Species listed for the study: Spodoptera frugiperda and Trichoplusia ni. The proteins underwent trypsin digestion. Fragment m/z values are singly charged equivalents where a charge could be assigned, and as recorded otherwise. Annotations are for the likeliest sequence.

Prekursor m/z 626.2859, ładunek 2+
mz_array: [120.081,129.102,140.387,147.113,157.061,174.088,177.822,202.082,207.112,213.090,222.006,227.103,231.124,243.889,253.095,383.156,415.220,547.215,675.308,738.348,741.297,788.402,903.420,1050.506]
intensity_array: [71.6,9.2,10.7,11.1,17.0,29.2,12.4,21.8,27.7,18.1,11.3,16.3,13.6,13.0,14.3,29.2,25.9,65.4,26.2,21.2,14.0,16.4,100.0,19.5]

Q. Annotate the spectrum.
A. y4 547.215 | y5 +K 675.308 | y6 +I 788.402 | y7 +D 903.420 | y8 +F 1050.506 | b2 +NS 202.082 | a2 174.088 | HD internal 253.095 | F immonium 120.081

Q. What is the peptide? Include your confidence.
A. NSFDIKHDEF
Confidence: firm, 99%

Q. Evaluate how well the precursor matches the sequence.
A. That is an error of +0.4 ppm, since the calculated m/z is 626.2857.

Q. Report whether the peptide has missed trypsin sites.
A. 1, namely after K6.